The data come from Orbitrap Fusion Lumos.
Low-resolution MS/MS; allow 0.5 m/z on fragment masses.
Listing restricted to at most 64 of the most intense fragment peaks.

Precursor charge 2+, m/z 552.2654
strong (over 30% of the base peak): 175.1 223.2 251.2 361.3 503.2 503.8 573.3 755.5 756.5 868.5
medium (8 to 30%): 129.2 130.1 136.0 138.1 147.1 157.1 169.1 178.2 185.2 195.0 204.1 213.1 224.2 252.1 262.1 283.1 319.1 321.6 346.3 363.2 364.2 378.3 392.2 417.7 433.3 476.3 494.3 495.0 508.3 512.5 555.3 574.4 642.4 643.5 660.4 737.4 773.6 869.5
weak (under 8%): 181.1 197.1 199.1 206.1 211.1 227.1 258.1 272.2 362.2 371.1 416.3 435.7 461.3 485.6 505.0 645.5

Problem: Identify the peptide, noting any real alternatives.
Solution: HLLS[+79.9663]PDVSR (almost certain)

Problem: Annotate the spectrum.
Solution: 157.1 = y(1)-H2O; 175.1 = y(1); 223.2 = a(2); 251.2 = b(2); 262.1 = y(2); 346.3 = b(3)-H2O; 361.3 = y(3); 362.2 = y(3) M+1; 364.2 = b(3); 371.1 = y(6)++; 378.3 = y(7)-H3PO4++; 416.3 = b(8)-H3PO4++; 433.3 = b(4)-H3PO4; 476.3 = y(4); 503.2 = p-H3PO4++; 555.3 = y(5)-H2O; 573.3 = y(5); 574.4 = y(5) M+1; 642.4 = y(6)-H3PO4; 643.5 = y(6)-H3PO4 M+1; 645.5 = b(6)-H3PO4; 755.5 = y(7)-H3PO4; 756.5 = y(7)-H3PO4 M+1; 868.5 = y(8)-H3PO4; 869.5 = y(8)-H3PO4 M+1

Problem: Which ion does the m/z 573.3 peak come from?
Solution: mz=573.3; ion=y(5); description=the last 5 residues (PDVSR), charge 1+

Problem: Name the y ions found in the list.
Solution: y1, y2, y3, y4, y5 and y6.